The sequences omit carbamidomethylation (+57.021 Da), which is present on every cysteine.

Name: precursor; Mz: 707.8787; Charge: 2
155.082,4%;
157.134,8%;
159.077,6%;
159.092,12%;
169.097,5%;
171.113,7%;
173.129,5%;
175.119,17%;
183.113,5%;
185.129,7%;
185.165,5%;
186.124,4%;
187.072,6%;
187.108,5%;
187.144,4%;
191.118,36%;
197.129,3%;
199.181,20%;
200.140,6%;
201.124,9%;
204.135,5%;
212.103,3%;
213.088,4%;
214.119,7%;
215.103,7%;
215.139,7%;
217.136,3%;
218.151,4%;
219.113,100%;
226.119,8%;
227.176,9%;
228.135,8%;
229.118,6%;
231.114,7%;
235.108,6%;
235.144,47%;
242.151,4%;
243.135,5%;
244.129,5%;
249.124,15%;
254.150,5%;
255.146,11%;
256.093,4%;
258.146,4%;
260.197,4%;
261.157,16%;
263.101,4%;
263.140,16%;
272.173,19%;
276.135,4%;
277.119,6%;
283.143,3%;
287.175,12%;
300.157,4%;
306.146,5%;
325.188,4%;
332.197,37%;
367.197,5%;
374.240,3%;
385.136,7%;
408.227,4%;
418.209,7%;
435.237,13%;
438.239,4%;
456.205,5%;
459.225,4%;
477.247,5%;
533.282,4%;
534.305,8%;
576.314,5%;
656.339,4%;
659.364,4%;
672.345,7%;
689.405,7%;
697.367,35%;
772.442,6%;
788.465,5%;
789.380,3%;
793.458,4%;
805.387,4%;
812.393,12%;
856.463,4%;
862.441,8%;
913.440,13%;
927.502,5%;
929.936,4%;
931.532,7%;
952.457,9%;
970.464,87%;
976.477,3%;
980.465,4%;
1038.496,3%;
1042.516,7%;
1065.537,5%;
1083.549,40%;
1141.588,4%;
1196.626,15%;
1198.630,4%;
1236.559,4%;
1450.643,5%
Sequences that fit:
1) FALLGTDYVYPR: 99%
Mods: none
Molecular formula: C68H99N15O18
Calculated monoisotopic mass: 1413.7293 Da
Error: +9.6 ppm
Explained intensity: 59%
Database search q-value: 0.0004
Observed mass: 1413.743 Da
Residues whose order the peaks leave open: F1-A2
Assigned peaks: internal AL-CO at 157.134, internal GT at 159.077, internal LG at 171.113, y1 at 175.119, internal AL at 185.129, a2 at 191.118, internal LL-CO at 199.181, b2 at 219.113, internal LL at 227.176, internal YV-CO at 235.144, y2-NH3 at 255.146, internal YV at 263.140, y2 at 272.173, b3 at 332.197, y3-NH3 at 418.209, y3 at 435.237, y4 at 534.305, y5 at 697.367, y6 at 812.393, y7 at 913.440, y8-H2O at 952.457, y8 at 970.464, y9-H2O at 1065.537, y9 at 1083.549, y10 at 1196.626

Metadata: The peptides come from proteins digested with trypsin. The instrument used was Q Exactive.